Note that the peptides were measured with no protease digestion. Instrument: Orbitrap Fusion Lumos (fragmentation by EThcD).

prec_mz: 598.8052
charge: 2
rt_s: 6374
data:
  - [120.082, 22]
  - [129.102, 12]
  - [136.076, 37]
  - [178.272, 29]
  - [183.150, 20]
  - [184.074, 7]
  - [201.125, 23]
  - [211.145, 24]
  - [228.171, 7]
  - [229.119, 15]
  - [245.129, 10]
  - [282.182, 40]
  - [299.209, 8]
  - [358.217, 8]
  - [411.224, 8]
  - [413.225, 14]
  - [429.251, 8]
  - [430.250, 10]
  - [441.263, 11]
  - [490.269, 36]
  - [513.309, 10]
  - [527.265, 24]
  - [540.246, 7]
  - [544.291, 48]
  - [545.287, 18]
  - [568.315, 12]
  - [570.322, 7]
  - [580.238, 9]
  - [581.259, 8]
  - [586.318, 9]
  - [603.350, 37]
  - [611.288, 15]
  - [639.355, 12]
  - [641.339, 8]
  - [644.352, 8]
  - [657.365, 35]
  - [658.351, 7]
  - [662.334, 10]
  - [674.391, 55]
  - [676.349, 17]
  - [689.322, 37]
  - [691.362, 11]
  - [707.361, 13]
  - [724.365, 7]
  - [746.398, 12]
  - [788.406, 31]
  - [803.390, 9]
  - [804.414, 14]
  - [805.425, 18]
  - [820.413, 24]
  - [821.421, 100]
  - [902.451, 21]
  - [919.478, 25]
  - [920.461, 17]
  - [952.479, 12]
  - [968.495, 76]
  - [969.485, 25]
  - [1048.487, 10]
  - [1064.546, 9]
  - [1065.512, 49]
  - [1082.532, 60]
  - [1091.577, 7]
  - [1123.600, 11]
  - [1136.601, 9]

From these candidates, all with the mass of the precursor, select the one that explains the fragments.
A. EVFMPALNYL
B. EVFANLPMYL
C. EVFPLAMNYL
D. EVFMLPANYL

Answer: C, EVFPLAMNYL.

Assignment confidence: almost certain
Peak annotations: 540.246: y4; 611.288: y5; 724.365: y6; 821.421: y7; 968.495: y8; 952.479: z8; 229.119: b2; 586.318: b5; 657.365: b6; 788.406: b7; 902.451: b8; 1065.512: b9; 490.269: c4; 603.350: c5; 674.391: c6; 805.425: c7; 919.478: c8; 1082.532: c9; 568.315: b5-H2O; 639.355: b6-H2O; 1048.487: b9-NH3; 201.125: a2; 183.150: internal PL-CO; 211.145: internal PL; 245.129: internal FP; 282.182: internal PLA; 358.217: internal FPL; 413.225: internal PLAM; 429.251: internal FPLA; 527.265: internal PLAMN; 120.082: immonium F; 136.076: immonium Y